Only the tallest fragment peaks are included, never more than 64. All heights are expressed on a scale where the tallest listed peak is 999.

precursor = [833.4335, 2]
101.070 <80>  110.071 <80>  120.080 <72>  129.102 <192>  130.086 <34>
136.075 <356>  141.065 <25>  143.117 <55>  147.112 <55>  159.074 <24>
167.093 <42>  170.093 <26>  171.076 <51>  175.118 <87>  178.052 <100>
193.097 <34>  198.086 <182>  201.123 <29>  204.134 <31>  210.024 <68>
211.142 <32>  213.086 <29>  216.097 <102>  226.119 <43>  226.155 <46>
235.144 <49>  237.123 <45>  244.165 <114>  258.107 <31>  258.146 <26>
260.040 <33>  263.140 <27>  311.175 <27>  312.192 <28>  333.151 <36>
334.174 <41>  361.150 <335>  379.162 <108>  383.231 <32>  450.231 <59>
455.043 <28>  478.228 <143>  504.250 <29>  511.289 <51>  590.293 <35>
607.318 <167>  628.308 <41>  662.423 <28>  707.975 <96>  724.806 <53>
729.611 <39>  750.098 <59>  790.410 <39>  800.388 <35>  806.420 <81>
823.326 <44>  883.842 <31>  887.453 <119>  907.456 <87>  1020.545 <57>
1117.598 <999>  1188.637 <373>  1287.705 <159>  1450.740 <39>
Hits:
* [+57.0215]-ASYVAPLTAQPATYR (70%)
Neutral mass: 1664.852 Da
What each peak is: y1 175.118, y5 607.318, y7 806.420, y8 907.456, y9 1020.545, y10 1117.598, y11 1188.637, y12 1287.705, b2 216.097, b3 379.162, b4 478.228, y5-NH3 590.293, b2-H2O 198.086, b3-H2O 361.150, b6-H2O 628.308, a1 101.070, a4 450.231, internal-PL 211.142, internal-QP 226.119, internal-YV-CO 235.144, internal-YV 263.140, internal-PLT 312.192, internal-YVA 334.174, internal-APLT 383.231, internal-PLTAQ 511.289, imm. Y 136.075

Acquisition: Sample origin: Mus musculus. Conditions of this sample: material: keratinocytes; genotype: Cre-inducible TurboID-MAP3K1 transgenic. Enzyme used for proteolysis: trypsin. Measured on Orbitrap Eclipse (HCD).